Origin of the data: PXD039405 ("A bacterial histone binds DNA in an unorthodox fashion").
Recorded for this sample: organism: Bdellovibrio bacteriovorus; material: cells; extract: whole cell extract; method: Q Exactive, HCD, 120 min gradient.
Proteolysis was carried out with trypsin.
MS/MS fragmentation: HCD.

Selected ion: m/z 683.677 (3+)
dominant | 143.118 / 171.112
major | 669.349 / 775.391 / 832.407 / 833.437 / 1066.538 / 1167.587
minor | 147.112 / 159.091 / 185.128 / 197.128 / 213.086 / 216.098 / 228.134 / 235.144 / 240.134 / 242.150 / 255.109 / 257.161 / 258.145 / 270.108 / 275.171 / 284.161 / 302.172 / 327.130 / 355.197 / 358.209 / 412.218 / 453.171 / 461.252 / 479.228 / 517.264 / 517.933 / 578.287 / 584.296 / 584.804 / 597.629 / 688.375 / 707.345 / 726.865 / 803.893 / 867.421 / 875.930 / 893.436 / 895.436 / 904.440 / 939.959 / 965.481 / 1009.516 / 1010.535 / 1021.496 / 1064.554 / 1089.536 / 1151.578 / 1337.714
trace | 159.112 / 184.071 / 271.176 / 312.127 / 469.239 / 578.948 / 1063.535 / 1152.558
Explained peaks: y1 = 147.11; y2 = 275.17; y3 = 461.25; y5 = 688.38; y8 = 1009.52; y9 = 1066.54; y10 = 1167.59; y10(2+) = 584.30; y12 = 1337.71; y12(2+) = 669.35; y13(2+) = 726.87; y14(2+) = 775.39; y15(2+) = 803.89; y16(2+) = 832.41; y17(2+) = 875.93; y18(2+) = 904.44; y19(2+) = 939.96; b2 = 171.11; b3 = 242.15; y2-H2O = 257.16; y2-NH3 = 258.15; y7-NH3 = 895.44; y17-NH3(2+) = 867.42; b12-H2O = 965.48; a2 = 143.12; internal-LA = 185.13; internal-PD = 213.09; internal-AGS = 216.10; internal-NI = 228.13; internal-GPD = 270.11; internal-GGPD = 327.13; imm W = 159.09
Putative IDs:
1. GLAGSGGPDGITGPHSNIWQK (near certain)
Chemical formula: C89H137N27O29 | Calculated monoisotopic mass: 2048.0076 Da | Intensity explained: 73% | Bonds covered: 15 of 20 | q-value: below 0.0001 | Protein match: Uncharacterized protein (B9G79_15735, A0A1Z3NBS4)